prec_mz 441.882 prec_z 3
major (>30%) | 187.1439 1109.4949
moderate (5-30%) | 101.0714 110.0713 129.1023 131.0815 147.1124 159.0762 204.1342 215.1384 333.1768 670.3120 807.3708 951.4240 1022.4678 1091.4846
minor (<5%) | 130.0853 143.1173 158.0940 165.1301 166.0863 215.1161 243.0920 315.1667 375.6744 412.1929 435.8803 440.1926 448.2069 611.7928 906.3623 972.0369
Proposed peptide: TLSAGSHAEHEGK, probability 0.99
Mods: none
Chemical formula: C54H86N18O21
Calculated monoisotopic mass: 1322.6215 Da
Protein's organism: Danio rerio
Neutral mass: 1322.624 Da
Order not fixed by the main ion series: G5-S6, A8-H10
Fragment annotation:
* 110.0713 = immonium H
* 129.1023 = y1-H2O
* 130.0853 = y1-NH3
* 131.0815 = int. SA-CO
* 147.1124 = y1
* 159.0762 = int. SA
* 187.1439 = a2
* 204.1342 = y2
* 215.1384 = b2
* 315.1667 = y3-H2O
* 333.1768 = y3
* 435.8803 = p-H2O+++
* 611.7928 = y12++
* 670.3120 = y6
* 807.3708 = y7
* 951.4240 = y9
* 1022.4678 = y10
* 1091.4846 = y11-H2O
* 1109.4949 = y11

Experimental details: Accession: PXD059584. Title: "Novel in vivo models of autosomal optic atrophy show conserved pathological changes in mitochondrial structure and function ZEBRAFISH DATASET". Sample from Danio rerio. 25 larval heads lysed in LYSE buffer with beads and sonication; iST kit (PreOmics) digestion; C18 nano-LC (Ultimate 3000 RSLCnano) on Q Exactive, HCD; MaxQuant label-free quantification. Sample conditions: material: larval heads. Enzyme: trypsin. Source instrument: Q Exactive. Fragment peaks have been charge-reduced to 1+ wherever their charge could be determined.